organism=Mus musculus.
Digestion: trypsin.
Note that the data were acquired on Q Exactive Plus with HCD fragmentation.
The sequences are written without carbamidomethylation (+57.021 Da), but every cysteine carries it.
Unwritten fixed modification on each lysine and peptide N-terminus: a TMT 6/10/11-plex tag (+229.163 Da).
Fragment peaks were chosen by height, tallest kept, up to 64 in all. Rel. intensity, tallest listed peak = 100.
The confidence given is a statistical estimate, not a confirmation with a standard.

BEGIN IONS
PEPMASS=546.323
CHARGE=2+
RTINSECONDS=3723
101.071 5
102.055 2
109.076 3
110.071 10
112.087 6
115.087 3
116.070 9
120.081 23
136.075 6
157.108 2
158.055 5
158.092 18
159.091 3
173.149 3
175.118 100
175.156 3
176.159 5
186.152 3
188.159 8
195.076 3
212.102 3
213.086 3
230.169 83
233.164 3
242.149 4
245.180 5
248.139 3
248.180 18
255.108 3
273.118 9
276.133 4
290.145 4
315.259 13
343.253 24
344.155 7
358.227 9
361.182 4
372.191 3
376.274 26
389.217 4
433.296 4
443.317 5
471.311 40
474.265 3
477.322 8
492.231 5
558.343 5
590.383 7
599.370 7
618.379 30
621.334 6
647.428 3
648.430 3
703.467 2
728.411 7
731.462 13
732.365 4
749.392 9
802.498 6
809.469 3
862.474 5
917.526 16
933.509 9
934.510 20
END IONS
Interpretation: LQFIADR 99%
Modifications: only the fixed ones
Elemental formula: C47[13C]4H83N12[15N]O13
Calculated monoisotopic mass: 1090.6338 Da
Intensity explained: 67%
Bonds covered: 6 of 6
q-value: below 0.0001
Species: Mus musculus
Precursor neutral mass: 1090.631 Da
Peak annotations:
- 101.071: imm(Q)
- 112.087: imm(R-NH3)
- 120.081: imm(F)
- 157.108: y1-H2O
- 158.092: y1-NH3
- 175.118: y1
- 230.169: cleaved tag
- 248.139: internal-QF-CO
- 273.118: y2-NH3
- 276.133: internal-QF
- 290.145: y2
- 315.259: a1
- 343.253: b1
- 344.155: y3-NH3
- 361.182: y3
- 389.217: internal-QFI
- 443.317: a2
- 471.311: b2
- 474.265: y4
- 590.383: a3
- 618.379: b3
- 621.334: y5
- 703.467: a4
- 731.462: b4
- 732.365: y6-NH3
- 749.392: y6
- 802.498: b5
- 917.526: b6